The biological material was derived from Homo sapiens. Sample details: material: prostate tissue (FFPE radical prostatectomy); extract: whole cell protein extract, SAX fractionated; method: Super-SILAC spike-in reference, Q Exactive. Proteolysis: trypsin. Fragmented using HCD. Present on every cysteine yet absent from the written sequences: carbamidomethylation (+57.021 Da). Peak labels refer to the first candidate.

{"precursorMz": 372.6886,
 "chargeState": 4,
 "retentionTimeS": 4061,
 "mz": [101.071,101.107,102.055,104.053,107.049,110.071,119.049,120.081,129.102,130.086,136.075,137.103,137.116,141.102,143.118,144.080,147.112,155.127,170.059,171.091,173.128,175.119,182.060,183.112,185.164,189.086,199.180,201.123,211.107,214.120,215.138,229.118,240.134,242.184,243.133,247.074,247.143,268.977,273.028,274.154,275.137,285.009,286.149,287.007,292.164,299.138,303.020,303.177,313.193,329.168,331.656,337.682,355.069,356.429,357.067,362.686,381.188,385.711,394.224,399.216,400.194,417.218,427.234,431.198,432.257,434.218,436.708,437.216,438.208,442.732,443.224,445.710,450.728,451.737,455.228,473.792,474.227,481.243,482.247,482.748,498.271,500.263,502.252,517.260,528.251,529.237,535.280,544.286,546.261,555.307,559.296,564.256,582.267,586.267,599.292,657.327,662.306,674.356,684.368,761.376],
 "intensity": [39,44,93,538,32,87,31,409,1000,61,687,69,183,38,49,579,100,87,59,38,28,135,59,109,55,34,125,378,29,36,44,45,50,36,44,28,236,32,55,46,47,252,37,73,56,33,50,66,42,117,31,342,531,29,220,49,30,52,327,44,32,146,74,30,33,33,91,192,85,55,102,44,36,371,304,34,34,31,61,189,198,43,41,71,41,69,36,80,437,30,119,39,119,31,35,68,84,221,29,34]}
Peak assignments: Imm-Q at 101.071, a1 at 101.107, Imm-E at 102.055, Imm-M at 104.053, Imm-Y at 136.075, y1 at 175.119, b2-H2O at 274.154, b2-NH3 at 275.137, y2-NH3 at 286.149, b2 at 292.164, y2 at 303.177, y5-NH3^2+ at 329.168, y5^2+ at 337.682, y6-NH3^2+ at 385.711, y6^2+ at 394.224, y3-NH3 at 400.194, y3 at 417.218, a3 at 427.234, b3-H2O at 437.216, y7-H2O^2+ at 442.732, y7-NH3^2+ at 443.224, y7^2+ at 451.737, b3 at 455.228, y8^2+ at 517.260, y4-H2O at 528.251, y4-NH3 at 529.237, y4 at 546.261, b4 at 586.267, y5-NH3 at 657.327, y5 at 674.356
Likeliest peptide: KYYMDLKENQR
Assignment confidence: 99%
Modifications: none; Error: +1.0 ppm; Matched intensity: 40%; Cleavages seen: 9 of 10; Taxon: Homo sapiens; Observed mass: 1486.725 Da; Order not fixed by the main ion series: K1-Y2